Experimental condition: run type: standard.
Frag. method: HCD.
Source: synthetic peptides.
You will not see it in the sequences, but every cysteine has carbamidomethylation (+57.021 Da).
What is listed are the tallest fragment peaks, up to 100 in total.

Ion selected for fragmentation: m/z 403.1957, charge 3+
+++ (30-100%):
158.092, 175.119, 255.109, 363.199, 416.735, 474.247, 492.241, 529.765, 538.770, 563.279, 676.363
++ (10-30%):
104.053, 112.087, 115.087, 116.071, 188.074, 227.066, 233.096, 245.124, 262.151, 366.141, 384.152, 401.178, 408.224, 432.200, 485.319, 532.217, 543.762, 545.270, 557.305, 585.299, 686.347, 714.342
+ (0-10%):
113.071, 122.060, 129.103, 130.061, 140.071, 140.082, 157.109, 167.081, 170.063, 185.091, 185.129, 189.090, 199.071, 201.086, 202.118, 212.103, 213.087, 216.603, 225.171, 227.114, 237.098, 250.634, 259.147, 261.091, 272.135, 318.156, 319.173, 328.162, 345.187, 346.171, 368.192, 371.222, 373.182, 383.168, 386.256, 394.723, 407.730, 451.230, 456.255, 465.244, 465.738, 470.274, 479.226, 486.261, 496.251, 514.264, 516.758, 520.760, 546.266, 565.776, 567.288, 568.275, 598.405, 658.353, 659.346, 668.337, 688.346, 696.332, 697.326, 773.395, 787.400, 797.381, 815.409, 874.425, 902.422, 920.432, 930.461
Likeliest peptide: MEDRLAETSR
ID confidence: secure
PTMs: none; Calculated mass: 1206.5663 Da; Bonds covered: 9 of 9; Measured neutral mass: 1206.565 Da; Residues the ladder does not order: none
Marked peaks: 104.05 = immonium M; 112.09 = immonium R-NH3; 157.11 = y1-H2O; 158.09 = y1-NH3; 175.12 = y1; 185.13 = internal LA; 201.09 = internal AE; 233.10 = a2; 245.12 = y2-NH3; 261.09 = b2; 262.15 = y2; 272.14 = internal DR; 345.19 = y3-H2O; 346.17 = y3-NH3; 363.20 = y3; 383.17 = internal EDR-H2O; 401.18 = internal EDR; 407.73 = y7-H2O^2; 408.22 = y7-NH3^2; 416.74 = y7^2; 456.26 = internal DRLA; 465.24 = y8-H2O^2; 465.74 = y8-NH3^2; 470.27 = internal RLAE; 474.25 = y8^2; 492.24 = y4; 514.26 = internal EDRL; 529.77 = y9-H2O^2; 532.22 = b4; 538.77 = y9^2; 545.27 = y5-H2O; 563.28 = y5; 658.35 = y6-H2O; 676.36 = y6; 930.46 = y8-NH3